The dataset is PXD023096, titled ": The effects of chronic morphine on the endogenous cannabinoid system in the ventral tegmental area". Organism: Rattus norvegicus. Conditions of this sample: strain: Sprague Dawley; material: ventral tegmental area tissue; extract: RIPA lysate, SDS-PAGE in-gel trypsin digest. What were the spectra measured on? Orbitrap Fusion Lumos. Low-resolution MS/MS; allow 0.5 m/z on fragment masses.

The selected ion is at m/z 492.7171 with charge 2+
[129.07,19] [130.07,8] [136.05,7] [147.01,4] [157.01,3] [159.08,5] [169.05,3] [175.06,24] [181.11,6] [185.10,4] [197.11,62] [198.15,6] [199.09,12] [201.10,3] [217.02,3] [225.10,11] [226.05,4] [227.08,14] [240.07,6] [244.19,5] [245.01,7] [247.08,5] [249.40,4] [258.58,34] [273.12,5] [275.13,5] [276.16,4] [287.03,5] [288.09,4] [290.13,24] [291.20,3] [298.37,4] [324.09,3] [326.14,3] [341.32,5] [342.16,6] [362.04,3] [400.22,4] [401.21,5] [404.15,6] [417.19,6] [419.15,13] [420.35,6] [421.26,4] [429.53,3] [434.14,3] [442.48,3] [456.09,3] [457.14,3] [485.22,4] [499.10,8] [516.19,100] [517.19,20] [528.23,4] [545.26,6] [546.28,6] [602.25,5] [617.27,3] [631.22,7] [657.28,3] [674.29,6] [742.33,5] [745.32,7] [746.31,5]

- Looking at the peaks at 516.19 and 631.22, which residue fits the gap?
  The two peaks differ by 115.03; this matches aspartate (D), residue mass 115.03.

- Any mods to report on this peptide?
  Yes. To be listed: dehydration on the N-terminus.

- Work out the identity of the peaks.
  175.06: y1
197.11: a2
225.10: b2
258.58: y4++
273.12: y2-NH3
290.13: y2
326.14: a3
419.15: y3
499.10: y4-NH3
516.19: y4
517.19: y4 isotope
631.22: y5
742.33: y6-H2O

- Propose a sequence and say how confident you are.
  [-18.0106]-EIEDPEDR - 0.99

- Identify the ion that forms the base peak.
  m/z 516.19 is y4: the last 4 residues (PEDR), charge 1+.

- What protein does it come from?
  Calnexin (Canx, P35565), residues 276 to 283.

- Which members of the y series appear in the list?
  y1, y2, y3, y4 and y5.